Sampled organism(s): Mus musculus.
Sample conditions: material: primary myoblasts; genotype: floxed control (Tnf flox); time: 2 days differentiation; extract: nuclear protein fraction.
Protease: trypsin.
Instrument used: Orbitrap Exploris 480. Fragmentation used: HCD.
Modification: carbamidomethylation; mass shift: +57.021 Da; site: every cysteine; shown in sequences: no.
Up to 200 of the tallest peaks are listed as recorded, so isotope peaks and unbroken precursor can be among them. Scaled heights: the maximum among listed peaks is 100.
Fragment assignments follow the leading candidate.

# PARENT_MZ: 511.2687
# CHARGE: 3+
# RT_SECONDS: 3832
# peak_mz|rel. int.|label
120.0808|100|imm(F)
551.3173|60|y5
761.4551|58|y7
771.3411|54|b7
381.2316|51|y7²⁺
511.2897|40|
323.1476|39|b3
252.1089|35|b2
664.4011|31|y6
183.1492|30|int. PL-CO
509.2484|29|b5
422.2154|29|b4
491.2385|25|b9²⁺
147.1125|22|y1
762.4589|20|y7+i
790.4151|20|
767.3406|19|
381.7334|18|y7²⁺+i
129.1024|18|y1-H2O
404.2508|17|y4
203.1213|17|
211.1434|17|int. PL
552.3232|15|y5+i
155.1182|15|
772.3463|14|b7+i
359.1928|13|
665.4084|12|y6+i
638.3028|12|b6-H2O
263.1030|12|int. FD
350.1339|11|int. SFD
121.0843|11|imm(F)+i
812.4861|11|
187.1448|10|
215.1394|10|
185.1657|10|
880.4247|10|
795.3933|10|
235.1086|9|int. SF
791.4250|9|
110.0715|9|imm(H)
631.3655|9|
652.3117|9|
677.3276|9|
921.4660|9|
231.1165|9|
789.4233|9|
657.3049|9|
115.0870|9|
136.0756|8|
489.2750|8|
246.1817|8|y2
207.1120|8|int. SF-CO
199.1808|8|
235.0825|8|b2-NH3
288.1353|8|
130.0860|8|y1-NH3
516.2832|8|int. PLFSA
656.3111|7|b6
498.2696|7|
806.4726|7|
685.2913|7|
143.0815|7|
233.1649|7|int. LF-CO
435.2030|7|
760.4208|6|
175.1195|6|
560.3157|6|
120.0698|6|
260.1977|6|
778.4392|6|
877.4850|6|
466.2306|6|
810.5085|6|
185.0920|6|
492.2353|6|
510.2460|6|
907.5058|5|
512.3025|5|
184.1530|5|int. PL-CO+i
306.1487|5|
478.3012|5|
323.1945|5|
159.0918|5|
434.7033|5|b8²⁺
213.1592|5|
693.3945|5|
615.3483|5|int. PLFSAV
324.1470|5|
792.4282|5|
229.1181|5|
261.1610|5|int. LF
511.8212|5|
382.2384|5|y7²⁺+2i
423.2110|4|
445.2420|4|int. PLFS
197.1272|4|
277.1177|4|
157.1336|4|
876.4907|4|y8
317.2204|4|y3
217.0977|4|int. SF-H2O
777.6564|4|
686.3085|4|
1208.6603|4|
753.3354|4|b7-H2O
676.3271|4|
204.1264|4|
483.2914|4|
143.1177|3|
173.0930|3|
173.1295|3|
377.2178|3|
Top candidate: NHAVSFDPLFSAVK (prob. 99%)
Modified residues: none
Molecular formula: C71H106N18O20
Calculated mass: 1530.7831 Da
Precursor error: +0.8 ppm
Share of listed intensity explained: 62%
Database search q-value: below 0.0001
Protein match: N-acetylated-alpha-linked acidic dipeptidase 2 (Naalad2, Q9CZR2)
Precursor neutral mass: 1530.784 Da
Residues the ladder does not order: N1-H2